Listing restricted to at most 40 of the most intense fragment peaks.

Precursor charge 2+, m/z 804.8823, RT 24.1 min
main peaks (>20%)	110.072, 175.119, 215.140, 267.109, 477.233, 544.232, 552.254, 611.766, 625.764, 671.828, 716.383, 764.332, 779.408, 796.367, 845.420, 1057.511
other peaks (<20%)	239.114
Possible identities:
- HEERPDEHGYIAR (99%)
Mods: none
Elemental formula: C68H101N23O23
Matched intensity: 82%
Backbone bonds with an ion: 7 of 12
Species: Equus caballus
Observed mass: 1607.750 Da
Peaks accounted for: 110.072 [imm. H], 175.119 [y1+], 239.114 [a2+], 267.109 [b2+], 544.232 [b9++], 552.254 [b4+], 625.764 [b10++], 671.828 [y11++], 716.383 [y6+], 764.332 [b6+], 796.367 [prec-NH3++], 845.420 [y7+], 1057.511 [y9+]

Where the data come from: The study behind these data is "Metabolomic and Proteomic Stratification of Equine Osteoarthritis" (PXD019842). The sample originates from Equus caballus. Sample conditions: material: synovial fluid; extract: ProteoMiner depleted. For digestion, trypsin was used. The instrument used was Q Exactive.